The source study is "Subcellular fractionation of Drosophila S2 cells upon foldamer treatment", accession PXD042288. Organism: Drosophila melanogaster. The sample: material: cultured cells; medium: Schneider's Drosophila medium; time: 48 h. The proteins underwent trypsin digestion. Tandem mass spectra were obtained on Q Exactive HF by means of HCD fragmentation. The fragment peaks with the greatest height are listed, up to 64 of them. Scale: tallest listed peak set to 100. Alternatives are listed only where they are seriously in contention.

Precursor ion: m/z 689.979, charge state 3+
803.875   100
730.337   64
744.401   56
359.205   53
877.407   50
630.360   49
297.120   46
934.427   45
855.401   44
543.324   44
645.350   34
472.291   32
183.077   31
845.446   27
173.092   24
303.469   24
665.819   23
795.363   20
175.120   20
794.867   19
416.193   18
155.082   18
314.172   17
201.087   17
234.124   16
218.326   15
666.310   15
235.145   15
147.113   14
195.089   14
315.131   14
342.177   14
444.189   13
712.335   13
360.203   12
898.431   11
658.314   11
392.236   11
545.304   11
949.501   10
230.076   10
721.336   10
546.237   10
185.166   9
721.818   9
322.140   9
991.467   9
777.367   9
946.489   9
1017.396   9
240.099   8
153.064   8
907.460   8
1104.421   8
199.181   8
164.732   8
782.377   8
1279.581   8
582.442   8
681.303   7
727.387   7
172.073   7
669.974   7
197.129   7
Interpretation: EANFFESTSSTTNSALPSR with a sodium ion in place of a proton (+21.982 Da) (unlocalised)
Posterior probability: 0.90
Protein's organism: Drosophila melanogaster
Peaks accounted for: 173.092 (a2) | 175.120 (y1) | 183.077 (b2-H2O) | 201.087 (b2) | 297.120 (b3-H2O) | 315.131 (b3) | 342.177 (y3-NH3) | 359.205 (y3) | 444.189 (b4-H2O) | 472.291 (y4) | 543.324 (y5) | 630.360 (y6) | 721.336 (y14-H2O^2) | 721.818 (y14-NH3^2) | 730.337 (y14^2) | 744.401 (y7) | 794.867 (y15-H2O^2) | 795.363 (y15-NH3^2) | 803.875 (y15^2) | 845.446 (y8) | 877.407 (y16^2) | 934.427 (y17^2) | 946.489 (y9) | 1017.396 (b9-H2O) | 1104.421 (b10-H2O)